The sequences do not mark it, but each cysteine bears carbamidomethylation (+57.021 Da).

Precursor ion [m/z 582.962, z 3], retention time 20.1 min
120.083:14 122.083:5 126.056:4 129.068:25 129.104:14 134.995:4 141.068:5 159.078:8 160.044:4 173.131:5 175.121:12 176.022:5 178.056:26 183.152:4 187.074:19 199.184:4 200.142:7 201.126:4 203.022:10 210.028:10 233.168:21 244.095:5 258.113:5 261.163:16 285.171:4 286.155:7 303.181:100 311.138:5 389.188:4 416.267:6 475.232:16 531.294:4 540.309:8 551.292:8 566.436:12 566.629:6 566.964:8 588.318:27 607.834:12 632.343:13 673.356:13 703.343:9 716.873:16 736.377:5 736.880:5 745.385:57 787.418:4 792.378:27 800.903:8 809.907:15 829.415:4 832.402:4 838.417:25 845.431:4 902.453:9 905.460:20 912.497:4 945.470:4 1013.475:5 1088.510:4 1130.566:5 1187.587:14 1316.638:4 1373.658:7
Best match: AGEGSMLRLEDLGDQR, 90%
Explained intensity: 55%
Cleavages seen: 13 of 15
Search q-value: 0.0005
Source protein: Inositol 1,4,5-trisphosphate-gated calcium channel ITPR2 (Itpr2, Q9Z329)
Residues: 530-545
Taxon: Mus musculus
Order not fixed by the main ion series: L9-E10, G13-D14
Labelled peaks:
y1 175.121
y2 303.181
y4 475.232
y5 588.318
y6 703.343
y8 945.470
y9(2+) 551.292
y10(2+) 607.834
y11(2+) 673.356
y12(2+) 716.873
y13(2+) 745.385
y14(2+) 809.907
y15(2+) 838.417
b2 129.068
b3 258.113
y2-H2O 285.171
y2-NH3 286.155
y13-H2O(2+) 736.377
y14-H2O(2+) 800.903
y15-H2O(2+) 829.415
internal-GE-CO 159.078
internal-GE 187.074
internal-DQ 244.095
internal-GSML 389.188
y13-H2O(2+) iso1 736.880

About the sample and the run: Sample: Mus musculus. The study asks how the NMD endonuclease SMG6 acts in male germ cells and whether it links to the chromatoid body and the piRNA pathway. Testis lysates from adult mice were immunoprecipitated with anti-SMG6, anti-SMG7 or rabbit IgG control, and the bound proteins were identified by mass spectrometry. Adult mouse testis lysate in nondenaturing buffer; IP with anti-SMG6, anti-SMG7 or rabbit IgG on Dynabeads Protein G; washed; nanoLC (C18, 30 min gradient) Orbitrap MS with HCD data-dependent acquisition. Experimental condition: material: testis lysate; treatment: immunoprecipitation with anti-SMG7. Proteins were cut into peptides with trypsin. Spectra were recorded on LTQ Orbitrap Elite using HCD fragmentation.